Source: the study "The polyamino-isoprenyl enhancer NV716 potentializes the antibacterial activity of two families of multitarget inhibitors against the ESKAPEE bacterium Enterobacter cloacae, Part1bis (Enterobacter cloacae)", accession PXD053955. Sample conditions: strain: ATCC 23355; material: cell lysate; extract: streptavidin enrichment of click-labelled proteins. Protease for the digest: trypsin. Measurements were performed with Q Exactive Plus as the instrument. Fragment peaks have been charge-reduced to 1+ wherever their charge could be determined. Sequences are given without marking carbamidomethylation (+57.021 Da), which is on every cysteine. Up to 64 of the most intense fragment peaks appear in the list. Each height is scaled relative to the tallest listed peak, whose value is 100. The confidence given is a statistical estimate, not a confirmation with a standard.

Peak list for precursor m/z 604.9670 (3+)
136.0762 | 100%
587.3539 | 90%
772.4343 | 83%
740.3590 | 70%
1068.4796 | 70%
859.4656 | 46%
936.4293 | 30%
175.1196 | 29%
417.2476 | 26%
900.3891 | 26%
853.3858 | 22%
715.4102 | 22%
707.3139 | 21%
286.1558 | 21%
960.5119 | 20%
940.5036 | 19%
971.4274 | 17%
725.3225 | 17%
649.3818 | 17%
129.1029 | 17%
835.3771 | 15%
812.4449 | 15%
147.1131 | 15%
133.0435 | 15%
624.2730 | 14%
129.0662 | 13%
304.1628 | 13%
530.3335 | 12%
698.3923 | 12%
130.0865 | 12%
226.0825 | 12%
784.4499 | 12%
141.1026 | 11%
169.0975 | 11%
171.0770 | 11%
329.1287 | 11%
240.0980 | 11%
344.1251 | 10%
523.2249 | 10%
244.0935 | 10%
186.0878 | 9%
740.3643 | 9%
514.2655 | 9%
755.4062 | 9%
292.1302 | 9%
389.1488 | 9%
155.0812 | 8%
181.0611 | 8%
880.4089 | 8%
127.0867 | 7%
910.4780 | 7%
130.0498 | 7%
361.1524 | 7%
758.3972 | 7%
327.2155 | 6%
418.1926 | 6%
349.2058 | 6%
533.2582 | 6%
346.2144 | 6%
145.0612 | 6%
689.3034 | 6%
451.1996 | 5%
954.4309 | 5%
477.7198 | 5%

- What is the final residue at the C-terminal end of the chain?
  Residue: arginine (R).

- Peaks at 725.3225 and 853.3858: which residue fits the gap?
  The residue matching the gap of 128.0633 is glutamine (Q), residue mass 128.0586.

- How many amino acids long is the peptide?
  It contains 16 residues.

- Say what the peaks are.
  175.1196 = y1; 304.1628 = y2; 417.2476 = y3; 530.3335 = y4; 587.3539 = y5; 715.4102 = y6; 772.4343 = y7; 859.4656 = y8; 960.5119 = y9; 130.0498 = b1; 523.2249 = b4; 624.2730 = b5; 725.3225 = b6; 853.3858 = b7; 954.4309 = b8; 477.7198 = b8^2; 286.1558 = y2-18; 698.3923 = y6-17; 349.2058 = y6-18^2; 755.4062 = y7-17; 240.0980 = b2-18; 707.3139 = b6-18; 835.3771 = b7-18; 418.1926 = b7-18^2; 936.4293 = b8-18; 145.0612 = SG internal; 186.0878 = GQ internal

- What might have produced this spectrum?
  * (+42.01)-SQQHTTQTSGQGLLER | 0.99

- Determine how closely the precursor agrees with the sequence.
  The calculated m/z equals 604.9660; accordingly, the error equals +1.6 ppm.

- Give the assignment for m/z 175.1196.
  Peak m/z 175.1196 -> y1: the last residue (R), charge 1+.

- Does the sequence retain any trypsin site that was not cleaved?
  None.